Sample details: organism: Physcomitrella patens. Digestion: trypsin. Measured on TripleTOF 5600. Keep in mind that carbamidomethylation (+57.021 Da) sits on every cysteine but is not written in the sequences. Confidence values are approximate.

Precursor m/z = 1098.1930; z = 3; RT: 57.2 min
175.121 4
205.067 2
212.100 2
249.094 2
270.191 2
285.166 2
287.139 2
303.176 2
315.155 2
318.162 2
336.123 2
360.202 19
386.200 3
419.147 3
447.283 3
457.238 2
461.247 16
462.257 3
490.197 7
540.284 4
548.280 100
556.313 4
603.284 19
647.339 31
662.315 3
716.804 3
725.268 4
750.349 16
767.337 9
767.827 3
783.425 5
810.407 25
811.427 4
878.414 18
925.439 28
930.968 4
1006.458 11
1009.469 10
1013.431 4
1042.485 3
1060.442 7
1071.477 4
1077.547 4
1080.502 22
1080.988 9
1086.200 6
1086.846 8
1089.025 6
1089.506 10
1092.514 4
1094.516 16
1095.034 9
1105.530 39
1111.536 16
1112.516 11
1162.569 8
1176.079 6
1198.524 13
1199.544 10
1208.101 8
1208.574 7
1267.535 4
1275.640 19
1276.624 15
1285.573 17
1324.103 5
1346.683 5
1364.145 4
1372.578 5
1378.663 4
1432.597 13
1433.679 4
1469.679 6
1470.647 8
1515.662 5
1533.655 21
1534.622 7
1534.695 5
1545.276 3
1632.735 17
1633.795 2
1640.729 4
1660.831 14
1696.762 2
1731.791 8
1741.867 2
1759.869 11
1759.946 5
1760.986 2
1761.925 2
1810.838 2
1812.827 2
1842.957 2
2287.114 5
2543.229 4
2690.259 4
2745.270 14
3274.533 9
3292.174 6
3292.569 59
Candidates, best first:
- GM(+15.99)VDALFQGAVGLGTQVVTM(+15.99)SSWDYVSTGQR (0.99)
Modifications: oxidation on M2 and oxidation on M20
Elemental formula: C142H222N38O48S2
Calculated mass: 3291.5540 Da
Bond coverage: 23 of 30
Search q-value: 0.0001
Order taken from the database: G1-M2, V3-A5, G9-A10, G14-Q16
Assignments: y1+ at 175.121 | b2+ at 205.067 | y2-H2O+ at 285.166 | y2+ at 303.176 | int. TM(+15.99)S at 336.123 | y3+ at 360.202 | int. GTQV at 386.200 | y4+ at 461.247 | b5+ at 490.197 | y5+ at 548.280 | b6+ at 603.284 | y6+ at 647.339 | y12++ at 716.804 | b7+ at 750.349 | y13++ at 767.337 | y7+ at 810.407 | b8+ at 878.414 | y8+ at 925.439 | b10+ at 1006.458 | y18++ at 1009.469 | a11+ at 1077.547 | prec-NH3+++ at 1092.514 | y20++ at 1094.516 | b11+ at 1105.530 | y9+ at 1111.536 | b12+ at 1162.569 | y23-CH4SO++ at 1176.079 | y23++ at 1208.101 | b13+ at 1275.640 | y11+ at 1285.573 | y12+ at 1432.597 | y13-H2O+ at 1515.662 | y13+ at 1533.655 | y14+ at 1632.735 | b17+ at 1660.831 | y15+ at 1731.791 | b18-H2O+ at 1741.867 | b19-H2O+ at 1842.957 | y21+ at 2287.114 | y24+ at 2543.229 | y25+ at 2690.259 | b26+ at 2745.270 | prec+ at 3292.569